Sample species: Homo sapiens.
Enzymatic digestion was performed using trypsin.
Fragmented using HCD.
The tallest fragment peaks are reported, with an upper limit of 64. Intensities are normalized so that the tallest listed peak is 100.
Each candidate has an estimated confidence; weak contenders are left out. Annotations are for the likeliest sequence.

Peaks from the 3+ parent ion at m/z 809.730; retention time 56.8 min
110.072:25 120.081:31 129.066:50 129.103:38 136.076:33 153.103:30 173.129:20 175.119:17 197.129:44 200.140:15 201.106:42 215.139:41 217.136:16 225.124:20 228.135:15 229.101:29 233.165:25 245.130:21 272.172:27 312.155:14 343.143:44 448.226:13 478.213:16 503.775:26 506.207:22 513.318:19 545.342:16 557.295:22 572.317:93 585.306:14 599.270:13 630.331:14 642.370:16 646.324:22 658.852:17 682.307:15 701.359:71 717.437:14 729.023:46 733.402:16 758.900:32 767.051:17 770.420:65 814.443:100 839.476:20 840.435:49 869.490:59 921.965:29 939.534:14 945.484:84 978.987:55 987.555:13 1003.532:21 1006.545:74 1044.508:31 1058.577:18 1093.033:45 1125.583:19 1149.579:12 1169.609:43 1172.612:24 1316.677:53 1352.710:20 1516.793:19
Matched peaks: 175.119 y1 +R; 272.172 y2 +P; 513.318 y4 +QL; 770.420 y6 +QE; 869.490 y7 +V; 1006.545 y8 +H; 503.775 y8^2+; 1169.609 y9 +Y; 585.306 y9^2+; 1316.677 y10 +F; 1516.793 y12 +TV; 758.900 y12^2+; 840.435 y13^2+ +Y; 921.965 y14^2+ +Y; 978.987 y15^2+ +N; 1044.508 y16^2+ +M; 1093.033 y17^2+ +P; 729.023 y17^3+; 1149.579 y18^2+ +L; 225.124 b2-H2O; 215.139 a2; 200.140 int VQ-CO; 201.106 int PM-CO; 228.135 int VQ; 229.101 int PM; 343.143 int PMN; 506.207 int PMNY; 110.072 imm(H); 120.081 imm(F); 136.076 imm(Y)
Matches: {"(ac)-SLPMNYYTVFYHVQEQLPR": "99%"}
Mods: acetylation on the N-terminus | Formula: C113H163N27O31S | Share of listed intensity explained: 52% | Order taken from the database: T8-V9, Q14-E15, Q16-L17